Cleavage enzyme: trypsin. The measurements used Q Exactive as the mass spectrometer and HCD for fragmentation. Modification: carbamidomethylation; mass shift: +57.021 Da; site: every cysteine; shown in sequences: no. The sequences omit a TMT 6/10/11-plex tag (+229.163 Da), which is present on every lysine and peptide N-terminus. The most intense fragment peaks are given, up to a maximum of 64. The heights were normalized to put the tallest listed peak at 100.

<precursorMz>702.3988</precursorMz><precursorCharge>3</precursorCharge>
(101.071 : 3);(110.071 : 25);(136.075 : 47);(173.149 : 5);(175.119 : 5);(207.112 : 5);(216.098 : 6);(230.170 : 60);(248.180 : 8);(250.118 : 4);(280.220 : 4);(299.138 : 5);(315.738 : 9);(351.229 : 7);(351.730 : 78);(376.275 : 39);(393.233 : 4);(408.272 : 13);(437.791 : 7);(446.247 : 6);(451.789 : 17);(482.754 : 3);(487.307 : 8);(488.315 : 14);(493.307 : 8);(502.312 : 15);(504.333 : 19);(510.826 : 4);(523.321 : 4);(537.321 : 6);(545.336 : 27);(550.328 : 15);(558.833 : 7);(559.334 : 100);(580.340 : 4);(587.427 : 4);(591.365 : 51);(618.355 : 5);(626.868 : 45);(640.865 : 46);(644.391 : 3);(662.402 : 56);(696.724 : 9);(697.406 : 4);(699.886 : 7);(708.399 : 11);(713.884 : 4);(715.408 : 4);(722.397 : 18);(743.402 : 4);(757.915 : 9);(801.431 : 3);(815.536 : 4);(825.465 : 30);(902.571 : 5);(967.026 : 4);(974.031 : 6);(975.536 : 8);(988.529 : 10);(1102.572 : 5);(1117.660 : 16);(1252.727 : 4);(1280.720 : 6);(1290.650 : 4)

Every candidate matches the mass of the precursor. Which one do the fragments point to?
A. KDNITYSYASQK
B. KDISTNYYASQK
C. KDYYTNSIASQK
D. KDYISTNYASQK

Pick B, KDISTNYYASQK.

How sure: 0.99
Peak labels: Q immonium at 101.071 | Y immonium at 136.075 | int TN at 216.098 | tag ion at 230.170 | b2++ at 351.730 | y1 at 376.275 | b3++ at 408.272 | b4++ at 451.789 | y2-NH3 at 487.307 | b5-H2O++ at 493.307 | b5++ at 502.312 | y2 at 504.333 | b6-H2O++ at 550.328 | b6++ at 559.334 | b1 at 587.427 | y3 at 591.365 | b7++ at 640.865 | y4-H2O at 644.391 | y4 at 662.402 | p-NH3+++ at 696.724 | b8-NH3++ at 713.884 | b8++ at 722.397 | b9++ at 757.915 | b10++ at 801.431 | b3 at 815.536 | y5 at 825.465 | b4 at 902.571 | y6 at 988.529 | y7 at 1102.572 | b6 at 1117.660 | a7 at 1252.727 | b7 at 1280.720 | y9 at 1290.650